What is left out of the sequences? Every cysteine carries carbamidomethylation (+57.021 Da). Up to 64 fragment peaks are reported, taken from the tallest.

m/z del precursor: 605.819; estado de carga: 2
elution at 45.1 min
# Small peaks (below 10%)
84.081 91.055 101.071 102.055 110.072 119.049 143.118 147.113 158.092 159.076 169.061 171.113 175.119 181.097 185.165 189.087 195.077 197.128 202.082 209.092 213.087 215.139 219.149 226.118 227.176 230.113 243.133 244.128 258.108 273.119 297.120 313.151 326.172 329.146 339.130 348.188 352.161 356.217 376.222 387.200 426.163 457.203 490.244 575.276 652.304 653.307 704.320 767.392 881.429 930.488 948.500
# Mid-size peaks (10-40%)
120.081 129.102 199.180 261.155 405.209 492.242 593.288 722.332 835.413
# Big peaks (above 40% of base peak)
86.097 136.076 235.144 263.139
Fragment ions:
mz,ion
136.076,imm(Y)
235.144,a2
263.139,b2
86.097,imm(L/I)
199.180,int. LI-28
129.102,y1-18
722.332,y7
593.288,y6
492.242,y5
405.209,y4
261.155,y2
835.413,y8
948.500,y9
84.081,imm(K-17)
227.176,int. LI
147.113,y1
348.188,y3
244.128,y2-17
704.320,y7-18
376.222,b3
243.133,int. IE
189.087,int. TS
575.276,y6-18
202.082,int. SN
215.139,int. IE-28
356.217,int. LIE
387.200,y4-18
102.055,imm(E)
930.488,y9-18
Matches:
1) YVLIETSGSNK [near certain, 99%]
PTMs: none; Calculated mass: 1209.6241 Da; Share of listed intensity explained: 82%; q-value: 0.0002; Protein match: D-2-hydroxyglutarate--pyruvate transhydrogenase DLD3 (DLD3, P39976); Taxon: Saccharomyces cerevisiae; Cleavage: one end was not made by the enzyme; Order not shown by the fragments: Y1-V2

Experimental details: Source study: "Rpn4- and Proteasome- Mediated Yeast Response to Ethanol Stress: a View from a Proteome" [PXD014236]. The sample was prepared from Saccharomyces cerevisiae. The proteins were cleaved with trypsin. The instrument was Q Exactive HF.